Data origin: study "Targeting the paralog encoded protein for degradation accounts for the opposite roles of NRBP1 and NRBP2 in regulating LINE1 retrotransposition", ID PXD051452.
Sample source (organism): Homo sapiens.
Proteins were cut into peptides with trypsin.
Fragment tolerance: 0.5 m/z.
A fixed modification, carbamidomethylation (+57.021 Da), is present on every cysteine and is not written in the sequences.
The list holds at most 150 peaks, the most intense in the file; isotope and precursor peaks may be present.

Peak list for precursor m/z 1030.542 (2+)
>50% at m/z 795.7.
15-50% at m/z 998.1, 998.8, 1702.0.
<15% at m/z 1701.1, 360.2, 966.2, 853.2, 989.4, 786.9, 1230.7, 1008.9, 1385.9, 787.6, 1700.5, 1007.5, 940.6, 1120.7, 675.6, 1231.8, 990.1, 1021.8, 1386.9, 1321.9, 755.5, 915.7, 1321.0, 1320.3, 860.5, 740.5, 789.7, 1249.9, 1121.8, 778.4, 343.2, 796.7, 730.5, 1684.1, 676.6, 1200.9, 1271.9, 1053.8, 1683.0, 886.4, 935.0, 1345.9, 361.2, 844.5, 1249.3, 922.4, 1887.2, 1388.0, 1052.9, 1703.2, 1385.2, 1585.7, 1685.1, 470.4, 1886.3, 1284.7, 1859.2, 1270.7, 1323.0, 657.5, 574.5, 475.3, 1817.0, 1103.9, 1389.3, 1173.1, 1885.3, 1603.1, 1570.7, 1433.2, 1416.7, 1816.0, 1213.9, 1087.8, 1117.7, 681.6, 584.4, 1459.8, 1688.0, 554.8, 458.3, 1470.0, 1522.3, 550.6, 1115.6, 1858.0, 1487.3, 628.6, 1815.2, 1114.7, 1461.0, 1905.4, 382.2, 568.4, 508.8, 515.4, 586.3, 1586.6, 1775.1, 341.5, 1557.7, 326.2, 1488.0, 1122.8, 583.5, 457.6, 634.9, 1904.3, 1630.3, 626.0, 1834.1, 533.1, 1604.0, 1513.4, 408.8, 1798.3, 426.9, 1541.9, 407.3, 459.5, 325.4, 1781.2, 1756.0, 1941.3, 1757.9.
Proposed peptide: IIEDLRAQ[Deamidated]IFANTVDNAR
Assignment confidence: firm
Alternative assignments: -
Share of listed intensity explained: 58%
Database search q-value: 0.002
Source protein: Keratin, type I cytoskeletal 18 (KRT18, P05783)
Protein positions: 132-149
Taxon: Homo sapiens
Measured neutral mass: 2059.069 Da
Order taken from the database: I1-E3, L5-R6, T13-D15, N16-R18
What each peak is: 343.2 = y(3)-NH3 | 360.2 = y(3) | 361.2 = y(3)+i | 675.6 = y(6) | 676.6 = y(6)+i | 740.5 = b(6) | 786.9 = y(14)-H2O²⁺ or y(14)-NH3²⁺ | 789.7 = y(7) | 795.7 = y(14)²⁺ | 853.2 = y(15)²⁺ | 860.5 = y(8) | 940.6 = b(8) | 989.4 = y(9)-H2O | 1007.5 = y(9) | 1021.8 = precursor-H2O²⁺ | 1120.7 = y(10) | 1121.8 = y(10)+i | 1249.9 = y(11) | 1321.0 = y(12) | 1385.9 = b(12) | 1386.9 = b(12)+i | 1701.1 = b(15) | 1702.0 = b(15)+i